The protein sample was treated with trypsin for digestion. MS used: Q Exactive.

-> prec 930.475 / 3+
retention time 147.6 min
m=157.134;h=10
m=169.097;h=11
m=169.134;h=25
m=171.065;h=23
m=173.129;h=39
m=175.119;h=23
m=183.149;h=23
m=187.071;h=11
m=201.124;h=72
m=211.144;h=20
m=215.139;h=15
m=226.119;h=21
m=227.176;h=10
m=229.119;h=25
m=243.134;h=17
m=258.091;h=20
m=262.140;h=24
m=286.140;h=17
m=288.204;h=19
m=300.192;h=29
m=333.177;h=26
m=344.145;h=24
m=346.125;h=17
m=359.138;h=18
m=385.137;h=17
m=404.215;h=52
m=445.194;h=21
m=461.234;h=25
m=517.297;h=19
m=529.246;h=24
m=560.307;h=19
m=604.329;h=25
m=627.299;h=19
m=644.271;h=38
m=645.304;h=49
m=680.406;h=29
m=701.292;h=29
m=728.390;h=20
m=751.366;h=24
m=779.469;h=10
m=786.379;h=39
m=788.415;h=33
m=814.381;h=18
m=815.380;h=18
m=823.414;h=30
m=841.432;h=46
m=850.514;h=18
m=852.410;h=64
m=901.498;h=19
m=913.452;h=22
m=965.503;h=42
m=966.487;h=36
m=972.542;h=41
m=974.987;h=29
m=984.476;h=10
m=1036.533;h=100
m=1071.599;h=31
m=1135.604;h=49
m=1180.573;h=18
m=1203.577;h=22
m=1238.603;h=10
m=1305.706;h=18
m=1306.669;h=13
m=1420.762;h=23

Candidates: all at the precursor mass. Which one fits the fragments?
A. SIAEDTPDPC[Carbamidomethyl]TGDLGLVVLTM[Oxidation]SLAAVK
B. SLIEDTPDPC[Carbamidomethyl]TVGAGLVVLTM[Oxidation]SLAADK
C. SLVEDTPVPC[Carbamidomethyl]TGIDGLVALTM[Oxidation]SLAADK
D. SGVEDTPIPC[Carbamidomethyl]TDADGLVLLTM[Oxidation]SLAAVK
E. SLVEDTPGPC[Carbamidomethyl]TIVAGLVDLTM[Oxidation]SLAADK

Answer: C
For the b and y ions, the match counts are 1 for A, 10 for B, 16 for C, 0 for D and 12 for E.

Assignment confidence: 0.99
Fragment ions:
173.129 → a2
187.071 → int(AD)
201.124 → b2
215.139 → int(LT)
229.119 → int(VE)
258.091 → int(PC[Carbamidomethyl])
262.140 → y2
286.140 → int(GID)
300.192 → b3
333.177 → y3
344.145 → int(VED)
346.125 → int(EDT)
359.138 → int(PC[Carbamidomethyl]T)
404.215 → y4
445.194 → int(VEDT)
517.297 → y5
529.246 → int(PC[Carbamidomethyl]TGI)
604.329 → y6
627.299 → b6-18
644.271 → int(PC[Carbamidomethyl]TGID)
645.304 → b6
751.366 → y7
788.415 → y8-64
823.414 → b8-18
841.432 → b8
852.410 → y8
901.498 → y9-64
965.503 → y9
966.487 → y19-17^2+
972.542 → y10-64
974.987 → y19^2+
1036.533 → y10
1071.599 → y11-64
1135.604 → y11
1305.706 → y13